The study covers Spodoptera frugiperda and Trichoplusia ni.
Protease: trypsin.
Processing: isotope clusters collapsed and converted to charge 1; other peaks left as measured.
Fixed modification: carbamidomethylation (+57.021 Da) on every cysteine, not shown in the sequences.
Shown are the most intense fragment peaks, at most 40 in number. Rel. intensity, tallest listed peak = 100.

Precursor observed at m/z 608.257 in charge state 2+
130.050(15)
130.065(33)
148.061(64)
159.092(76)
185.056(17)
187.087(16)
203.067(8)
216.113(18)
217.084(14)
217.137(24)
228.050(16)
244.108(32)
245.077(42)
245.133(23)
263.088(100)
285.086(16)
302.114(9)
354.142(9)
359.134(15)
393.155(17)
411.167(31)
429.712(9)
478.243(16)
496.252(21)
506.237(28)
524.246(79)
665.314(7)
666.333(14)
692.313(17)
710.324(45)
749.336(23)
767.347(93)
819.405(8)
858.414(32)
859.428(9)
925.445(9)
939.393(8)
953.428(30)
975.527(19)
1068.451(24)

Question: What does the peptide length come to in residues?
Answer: Number of residues: 10.

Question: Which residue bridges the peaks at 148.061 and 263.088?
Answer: The gap comes to 115.027. The residue that fits is aspartate (D), residue mass 115.027.

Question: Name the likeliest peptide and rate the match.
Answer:
- ESHGLWGWDE [high]

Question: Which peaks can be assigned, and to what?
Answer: 130.050 y1-H2O; 148.061 y1; 159.092 immonium W; 216.113 int. WG-CO; 217.084 b2; 244.108 int. WG; 245.077 y2-H2O; 263.088 y2; 302.114 int. WD; 354.142 b3; 359.134 int. GWD; 393.155 b4-H2O; 411.167 b4; 496.252 a5; 506.237 b5-H2O; 524.246 b5; 692.313 b6-H2O; 710.324 b6; 749.336 b7-H2O; 767.347 b7; 953.428 b8; 1068.451 b9

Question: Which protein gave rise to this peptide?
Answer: Serine/threonine-protein kinase RIO2 (LOC118274160, A0A9R0DCB8, Spodoptera frugiperda), residues 491 to 500; it is shared, with other genes numbering 2.

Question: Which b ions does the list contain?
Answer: b2, b3, b4, b5, b6, b7, b8 and b9.